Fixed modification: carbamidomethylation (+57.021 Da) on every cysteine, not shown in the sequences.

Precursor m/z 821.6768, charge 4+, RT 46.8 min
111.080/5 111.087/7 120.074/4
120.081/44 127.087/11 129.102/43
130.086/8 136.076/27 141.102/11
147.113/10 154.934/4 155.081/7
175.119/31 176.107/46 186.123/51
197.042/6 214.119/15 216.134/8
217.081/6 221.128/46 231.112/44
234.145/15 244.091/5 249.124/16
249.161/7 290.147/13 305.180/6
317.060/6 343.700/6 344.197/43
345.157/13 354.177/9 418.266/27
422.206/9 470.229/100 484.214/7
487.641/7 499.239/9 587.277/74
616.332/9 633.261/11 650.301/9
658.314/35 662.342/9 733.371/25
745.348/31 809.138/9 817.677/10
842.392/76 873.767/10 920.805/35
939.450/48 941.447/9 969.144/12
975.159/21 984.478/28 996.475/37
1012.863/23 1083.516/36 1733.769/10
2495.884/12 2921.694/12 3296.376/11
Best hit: FTLYSSKNLRQAWNKLSYVNHAEDLASK (0.90)
Precursor mass error: -0.1 ppm; Share of listed intensity explained: 33%; Backbone bonds with an ion: 8 of 27
Fragment annotation: y1 at 147.113 | y2 at 234.145 | y3 at 305.180 | y4 at 418.266 | y6 at 662.342 | y7 at 733.371 | y9 at 984.478 | b2 at 249.124 | y1-H2O at 129.102 | y1-NH3 at 130.086 | y2-H2O at 216.134 | y12-H2O^2 at 658.314 | b2-H2O at 231.112 | b3-H2O at 344.197 | a2 at 221.128 | Imm-F at 120.081 | Imm-Y at 136.076

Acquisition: The biological material was derived from Homo sapiens. Proteolytic enzyme: trypsin. The technique used to fragment the peptides was HCD.